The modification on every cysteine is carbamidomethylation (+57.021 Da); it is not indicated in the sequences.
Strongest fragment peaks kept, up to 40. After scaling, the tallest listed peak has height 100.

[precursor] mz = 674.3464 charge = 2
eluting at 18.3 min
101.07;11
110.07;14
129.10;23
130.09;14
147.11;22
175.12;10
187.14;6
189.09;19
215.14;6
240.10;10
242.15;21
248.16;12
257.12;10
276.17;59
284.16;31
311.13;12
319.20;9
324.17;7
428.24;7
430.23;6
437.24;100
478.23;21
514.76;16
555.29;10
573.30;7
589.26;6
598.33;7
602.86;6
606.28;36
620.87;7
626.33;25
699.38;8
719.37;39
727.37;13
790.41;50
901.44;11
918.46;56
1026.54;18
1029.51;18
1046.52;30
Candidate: STIQQALQSDTR, secure
Molecular formula: C54H94N18O22
Bond coverage: 9 of 11
Order not fixed by the main ion series: S1-T2, S9-D10
Explained peaks:
* 101.07 = imm(Q)
* 175.12 = y1
* 189.09 = b2
* 242.15 = internal-IQ
* 257.12 = internal-QQ
* 276.17 = y2
* 284.16 = b3-H2O
* 430.23 = b4
* 478.23 = y4
* 514.76 = y9-H2O(2+)
* 589.26 = y5-NH3
* 606.28 = y5
* 719.37 = y6
* 790.41 = y7
* 901.44 = y8-NH3
* 918.46 = y8
* 1046.52 = y9

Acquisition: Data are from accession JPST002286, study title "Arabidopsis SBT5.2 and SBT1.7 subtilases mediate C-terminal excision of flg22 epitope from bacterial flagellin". Recorded for this sample: organism: Arabidopsis thaliana; strain: Columbia; material: native 2D gel piece of submerged culture medium; genotype: wild type; medium: B5 liquid medium with 1% sucrose; extract: in-gel Lys-C/trypsin digest. Proteins were proteolysed with trypsin. Tandem mass spectra were obtained on Q Exactive by means of HCD fragmentation.